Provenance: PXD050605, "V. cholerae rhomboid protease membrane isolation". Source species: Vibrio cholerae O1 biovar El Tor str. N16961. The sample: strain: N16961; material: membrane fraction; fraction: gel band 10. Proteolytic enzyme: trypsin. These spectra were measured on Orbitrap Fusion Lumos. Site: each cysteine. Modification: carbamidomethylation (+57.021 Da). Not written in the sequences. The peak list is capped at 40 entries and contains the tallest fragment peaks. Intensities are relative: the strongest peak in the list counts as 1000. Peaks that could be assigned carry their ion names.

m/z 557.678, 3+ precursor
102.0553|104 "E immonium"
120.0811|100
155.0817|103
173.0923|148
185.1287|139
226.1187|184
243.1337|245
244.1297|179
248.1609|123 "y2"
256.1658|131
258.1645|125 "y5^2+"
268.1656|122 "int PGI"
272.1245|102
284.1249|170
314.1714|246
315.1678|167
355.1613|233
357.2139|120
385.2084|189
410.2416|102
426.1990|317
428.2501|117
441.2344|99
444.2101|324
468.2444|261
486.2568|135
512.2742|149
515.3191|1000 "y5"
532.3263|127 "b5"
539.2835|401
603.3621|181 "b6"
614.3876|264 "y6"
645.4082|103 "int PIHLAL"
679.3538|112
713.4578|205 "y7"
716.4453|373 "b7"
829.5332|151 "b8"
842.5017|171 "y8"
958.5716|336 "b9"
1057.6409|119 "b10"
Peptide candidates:
- APIHLALLEVVPGITK (99%)
Explained intensity: 44% | Backbone bonds with an ion: 8 of 15 | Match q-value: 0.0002 | Source protein: Uncharacterized protein (VC_A0367, Q9KMI3) | Protein's organism: Vibrio cholerae | Observed mass: 1670.012 Da | Residues the ladder does not order: A1-L5, P12-I14, T15-K16